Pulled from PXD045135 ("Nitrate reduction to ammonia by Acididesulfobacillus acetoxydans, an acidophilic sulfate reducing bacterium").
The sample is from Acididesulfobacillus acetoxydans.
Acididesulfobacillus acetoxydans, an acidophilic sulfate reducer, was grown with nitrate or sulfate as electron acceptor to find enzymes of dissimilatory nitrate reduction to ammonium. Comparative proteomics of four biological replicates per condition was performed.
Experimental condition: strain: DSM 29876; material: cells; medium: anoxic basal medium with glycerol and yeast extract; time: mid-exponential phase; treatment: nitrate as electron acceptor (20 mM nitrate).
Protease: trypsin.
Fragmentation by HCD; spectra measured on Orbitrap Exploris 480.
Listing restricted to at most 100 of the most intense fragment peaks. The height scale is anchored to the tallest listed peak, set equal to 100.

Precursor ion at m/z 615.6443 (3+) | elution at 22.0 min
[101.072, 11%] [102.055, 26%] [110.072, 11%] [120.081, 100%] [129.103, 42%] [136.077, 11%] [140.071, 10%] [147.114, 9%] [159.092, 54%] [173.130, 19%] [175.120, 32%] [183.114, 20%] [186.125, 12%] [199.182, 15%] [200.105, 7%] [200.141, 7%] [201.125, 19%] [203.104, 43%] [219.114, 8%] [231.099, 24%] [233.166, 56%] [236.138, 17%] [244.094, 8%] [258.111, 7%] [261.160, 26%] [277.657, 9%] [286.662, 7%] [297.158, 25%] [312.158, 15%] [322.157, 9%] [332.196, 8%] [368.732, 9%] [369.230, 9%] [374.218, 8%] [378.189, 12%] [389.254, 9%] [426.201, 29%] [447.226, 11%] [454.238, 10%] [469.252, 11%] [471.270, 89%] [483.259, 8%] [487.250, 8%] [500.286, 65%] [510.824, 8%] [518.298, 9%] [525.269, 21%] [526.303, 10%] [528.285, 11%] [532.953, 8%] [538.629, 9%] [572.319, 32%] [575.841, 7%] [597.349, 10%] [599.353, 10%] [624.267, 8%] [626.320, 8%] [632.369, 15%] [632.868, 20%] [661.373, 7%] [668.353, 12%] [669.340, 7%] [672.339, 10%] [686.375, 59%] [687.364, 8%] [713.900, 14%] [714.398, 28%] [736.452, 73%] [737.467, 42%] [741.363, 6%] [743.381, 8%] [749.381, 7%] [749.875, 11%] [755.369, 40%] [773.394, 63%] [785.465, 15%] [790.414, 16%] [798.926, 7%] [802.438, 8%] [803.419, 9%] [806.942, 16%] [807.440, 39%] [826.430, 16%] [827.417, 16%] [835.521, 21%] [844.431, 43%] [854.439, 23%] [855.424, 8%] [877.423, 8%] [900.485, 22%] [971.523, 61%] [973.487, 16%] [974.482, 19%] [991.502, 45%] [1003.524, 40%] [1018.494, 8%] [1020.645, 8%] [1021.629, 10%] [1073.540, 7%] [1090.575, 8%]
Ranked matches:
#1 LSEPAQEVFASNTPAQR (very high)
Formula: C79H125N23O28 | Calculated monoisotopic mass: 1843.9064 Da | Bonds covered: 10 of 16 | Precursor neutral mass: 1843.911 Da
Peak identities: 101.072 -> Imm-Q; 102.055 -> Imm-E; 120.081 -> Imm-F; 173.130 -> a2; 175.120 -> y1; 183.114 -> b2-H2O; 201.125 -> b2; 236.138 -> y4²⁺; 277.657 -> y5-H2O²⁺; 286.662 -> y5²⁺; 297.158 -> internal PAQ; 312.158 -> b3-H2O; 374.218 -> y3; 426.201 -> internal EPAQ; 454.238 -> y4-NH3; 471.270 -> y4; 487.250 -> y9-H2O²⁺; 525.269 -> internal PAQEV; 572.319 -> y5; 626.320 -> b6; 668.353 -> y6-H2O; 669.340 -> y6-NH3; 672.339 -> internal PAQEVF; 749.381 -> y14-H2O²⁺; 749.875 -> y14-NH3²⁺; 755.369 -> b7; 773.394 -> y7; 826.430 -> y8-H2O; 827.417 -> y8-NH3; 844.431 -> y8; 854.439 -> b8; 973.487 -> y9-H2O; 974.482 -> y9-NH3; 991.502 -> y9; 1073.540 -> y10-NH3; 1090.575 -> y10
Probable second peptide in the scan: FLADVSVPAANK, 2+, precursor 616.34. Ions: 147.114 -> y1; 261.160 -> b2; 332.196 -> b3; 447.226 -> b4; 500.286 -> y5; 599.353 -> y6; 900.485 -> b9; 971.523 -> b10